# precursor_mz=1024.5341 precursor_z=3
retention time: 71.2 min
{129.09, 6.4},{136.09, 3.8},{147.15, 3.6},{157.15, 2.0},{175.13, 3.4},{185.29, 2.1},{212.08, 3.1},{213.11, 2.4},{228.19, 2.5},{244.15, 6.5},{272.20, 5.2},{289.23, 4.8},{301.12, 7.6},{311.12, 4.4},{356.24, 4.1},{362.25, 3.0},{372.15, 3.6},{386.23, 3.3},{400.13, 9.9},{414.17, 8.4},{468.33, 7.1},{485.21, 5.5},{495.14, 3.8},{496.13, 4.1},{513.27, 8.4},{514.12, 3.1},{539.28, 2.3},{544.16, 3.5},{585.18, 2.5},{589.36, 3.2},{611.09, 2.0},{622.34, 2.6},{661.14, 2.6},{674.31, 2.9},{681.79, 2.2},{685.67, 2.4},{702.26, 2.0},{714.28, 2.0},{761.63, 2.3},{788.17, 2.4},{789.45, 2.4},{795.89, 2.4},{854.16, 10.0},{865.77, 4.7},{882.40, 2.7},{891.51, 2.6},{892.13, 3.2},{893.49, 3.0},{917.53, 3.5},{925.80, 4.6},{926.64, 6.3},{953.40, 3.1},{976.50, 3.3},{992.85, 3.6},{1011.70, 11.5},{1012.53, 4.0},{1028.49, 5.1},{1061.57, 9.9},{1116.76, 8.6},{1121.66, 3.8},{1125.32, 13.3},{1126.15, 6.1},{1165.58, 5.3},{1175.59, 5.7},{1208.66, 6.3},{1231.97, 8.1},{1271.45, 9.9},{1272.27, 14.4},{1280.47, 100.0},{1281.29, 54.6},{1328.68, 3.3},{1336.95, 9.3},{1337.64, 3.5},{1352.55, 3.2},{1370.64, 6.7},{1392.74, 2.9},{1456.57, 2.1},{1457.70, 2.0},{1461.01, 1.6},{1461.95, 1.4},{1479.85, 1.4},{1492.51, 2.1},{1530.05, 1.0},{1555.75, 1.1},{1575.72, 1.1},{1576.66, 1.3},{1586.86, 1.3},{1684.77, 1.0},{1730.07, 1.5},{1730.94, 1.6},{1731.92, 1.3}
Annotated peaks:
m/z 147.15: y1
m/z 362.25: y3
m/z 622.34: y5
m/z 893.49: y7
m/z 1730.07: y16
m/z 865.77: y16(2+)
m/z 1011.70: y18(2+)
m/z 1125.32: y20(2+)
m/z 1231.97: y22(2+)
m/z 1280.47: y23(2+)
m/z 1336.95: y24(2+)
m/z 157.15: b2
m/z 272.20: b3
m/z 400.13: b4
m/z 513.27: b5
m/z 1456.57: b14
m/z 976.50: b19(2+)
m/z 1271.45: y23-H2O(2+)
m/z 854.16: b17-H2O(2+) or y23(3+)
m/z 136.09: imm(Y)
m/z 514.12: b5 M+1
m/z 1457.70: b14 M+1
m/z 1730.94: y16 M+1
Sequences that fit:
* VGDQLPNVQVYEGGPGNKVNIRDLFTNK (99%)
Monoisotopic mass: 3070.5836 Da | Explained intensity: 42% | Cleavages seen: 14 of 27 | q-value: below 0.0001 | Stretches of unproven order: V1-G2, N7-V8, Q9-V10, Y11-E12, P15-V19, N20-I21, R22-D23, L24-F25, T26-N27

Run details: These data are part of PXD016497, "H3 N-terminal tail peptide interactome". Taxonomy: Xenopus laevis. Conditions of this sample: material: egg extract; extract: biotinylated H3.3 N-terminal tail peptide pull-down, streptavidin beads. The proteins underwent trypsin digestion. Measured on Orbitrap Fusion (HCD). Low-resolution MS/MS; allow 0.5 m/z on fragment masses.